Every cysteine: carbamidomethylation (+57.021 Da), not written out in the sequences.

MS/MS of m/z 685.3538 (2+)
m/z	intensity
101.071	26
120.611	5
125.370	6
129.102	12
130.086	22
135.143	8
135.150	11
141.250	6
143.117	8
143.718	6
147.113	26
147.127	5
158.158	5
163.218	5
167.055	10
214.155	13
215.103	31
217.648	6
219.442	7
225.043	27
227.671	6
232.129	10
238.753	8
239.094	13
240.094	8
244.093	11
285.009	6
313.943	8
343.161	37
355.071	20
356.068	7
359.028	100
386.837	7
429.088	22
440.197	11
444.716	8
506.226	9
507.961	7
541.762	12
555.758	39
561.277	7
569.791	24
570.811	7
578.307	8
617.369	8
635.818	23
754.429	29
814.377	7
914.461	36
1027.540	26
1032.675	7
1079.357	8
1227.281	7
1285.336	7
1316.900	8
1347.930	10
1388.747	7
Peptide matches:
  VDQICHRNSIK (prob. 99%)
Modifications: only the fixed ones
Elemental formula: C56H96N20O18S
Calculated monoisotopic mass: 1368.6932 Da
Precursor error: -0.1 ppm
Share of listed intensity explained: 42%
Bonds covered: 8 of 10
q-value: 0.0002
Source protein: SUMO-activating enzyme subunit 1 (Sae1, Q9R1T2)
Protein positions: 146-156
Species: Mus musculus
Fragment ions: 101.071 (imm(Q)); 129.102 (y1-H2O+); 130.086 (y1-NH3+); 147.113 (y1+); 215.103 (b2+); 343.161 (b3+); 555.758 (b9++); 569.791 (y9-NH3++); 578.307 (y9++); 617.369 (y5+); 635.818 (y10++); 754.429 (y6+); 914.461 (y7+); 1027.540 (y8+)

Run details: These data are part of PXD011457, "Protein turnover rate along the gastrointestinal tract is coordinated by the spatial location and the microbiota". The sample was prepared from Mus musculus. Experimental condition: fraction: SAX fraction pH 11. Proteins were digested with trypsin. The method of fragmentation was HCD.